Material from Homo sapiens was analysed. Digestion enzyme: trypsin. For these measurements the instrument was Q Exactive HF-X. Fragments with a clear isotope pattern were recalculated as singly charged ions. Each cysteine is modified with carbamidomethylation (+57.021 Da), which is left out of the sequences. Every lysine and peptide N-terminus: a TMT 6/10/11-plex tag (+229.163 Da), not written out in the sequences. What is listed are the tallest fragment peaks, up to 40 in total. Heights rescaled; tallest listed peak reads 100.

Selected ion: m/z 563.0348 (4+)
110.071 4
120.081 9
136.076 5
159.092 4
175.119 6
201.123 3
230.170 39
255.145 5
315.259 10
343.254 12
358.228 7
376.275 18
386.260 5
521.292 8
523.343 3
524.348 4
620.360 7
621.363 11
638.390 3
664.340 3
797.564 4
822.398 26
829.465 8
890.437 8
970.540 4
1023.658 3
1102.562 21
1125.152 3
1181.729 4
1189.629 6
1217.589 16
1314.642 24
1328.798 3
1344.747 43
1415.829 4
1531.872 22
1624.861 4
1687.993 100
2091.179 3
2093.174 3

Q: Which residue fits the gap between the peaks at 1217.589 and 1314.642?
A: The spacing of 97.053 matches proline (P), whose residue mass is 97.053.

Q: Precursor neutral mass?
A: Multiplying (m/z − 1.00728) by 4 gives a neutral mass of 2248.110 Da.

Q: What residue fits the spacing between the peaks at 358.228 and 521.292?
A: With a residue mass of 163.063, tyrosine (Y) matches the gap of 163.064.

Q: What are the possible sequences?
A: QYWDIPDGTDCHRK - high

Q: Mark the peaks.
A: 110.071 is immonium H; 136.076 is immonium Y; 159.092 is immonium W; 230.170 is intact tag; 358.228 is b(1); 376.275 is y(1); 521.292 is b(2); 822.398 is b(4); 829.465 is y(4); 1102.562 is y(7); 1217.589 is y(8); 1314.642 is y(9)

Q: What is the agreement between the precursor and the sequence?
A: Theoretical m/z = 563.0348, thus error = 0.0 ppm.

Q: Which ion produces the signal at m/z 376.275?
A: Ion y(1) is the peak at m/z 376.275: the last residue (K), charge 1+.

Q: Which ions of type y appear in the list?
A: y1, y4, y7, y8 and y9.

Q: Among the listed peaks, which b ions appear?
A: b1, b2 and b4.